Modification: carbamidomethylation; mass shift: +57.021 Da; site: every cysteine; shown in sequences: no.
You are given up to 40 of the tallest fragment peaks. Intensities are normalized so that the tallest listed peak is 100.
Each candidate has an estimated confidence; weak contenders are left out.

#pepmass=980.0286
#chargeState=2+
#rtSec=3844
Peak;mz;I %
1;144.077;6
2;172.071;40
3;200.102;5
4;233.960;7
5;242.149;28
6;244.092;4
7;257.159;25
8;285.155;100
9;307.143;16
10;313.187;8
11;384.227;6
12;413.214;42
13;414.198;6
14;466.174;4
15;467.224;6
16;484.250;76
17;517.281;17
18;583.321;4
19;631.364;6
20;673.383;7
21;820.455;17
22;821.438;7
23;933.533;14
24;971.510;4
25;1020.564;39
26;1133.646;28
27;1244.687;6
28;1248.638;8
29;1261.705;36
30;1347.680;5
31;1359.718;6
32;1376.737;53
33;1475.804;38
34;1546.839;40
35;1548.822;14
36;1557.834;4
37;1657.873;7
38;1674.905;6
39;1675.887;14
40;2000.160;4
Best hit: [+43.0058]-GALQAVDQLSLFRPLCK (confidence 0.99)
Modifications: carbamylation on the N-terminus
Error: +1.0 ppm
Matched intensity: 91%
Neutral mass: 1958.043 Da
What each peak is: 144.077 -> a2+, 172.071 -> b2+, 200.102 -> internal QA, 242.149 -> internal LQ, 244.092 -> internal DQ, 257.159 -> a3+, 285.155 -> b3+, 307.143 -> y2+, 313.187 -> internal ALQ, 384.227 -> internal ALQA, 413.214 -> b4+, 414.198 -> internal QAVD, 467.224 -> b5-NH3+, 484.250 -> b5+, 517.281 -> y4+, 583.321 -> b6+, 631.364 -> y10++, 673.383 -> y5+, 820.455 -> y6+, 933.533 -> y7+, 971.510 -> parent-NH3++, 1020.564 -> y8+, 1133.646 -> y9+, 1244.687 -> y10-NH3+, 1261.705 -> y10+, 1359.718 -> y11-NH3+, 1376.737 -> y11+, 1475.804 -> y12+, 1546.839 -> y13+, 1657.873 -> y14-NH3+, 1674.905 -> y14+

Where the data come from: The sample was sourced from Homo sapiens. The sample: material: lung tissue; clinical group: lung squamous cell carcinoma tumor; method: label-free LC-MS/MS, Q Exactive, basic reversed-phase fractionation; fraction: bRPLC fraction 07. Digestion: trypsin. For these spectra the fragmentation method was HCD.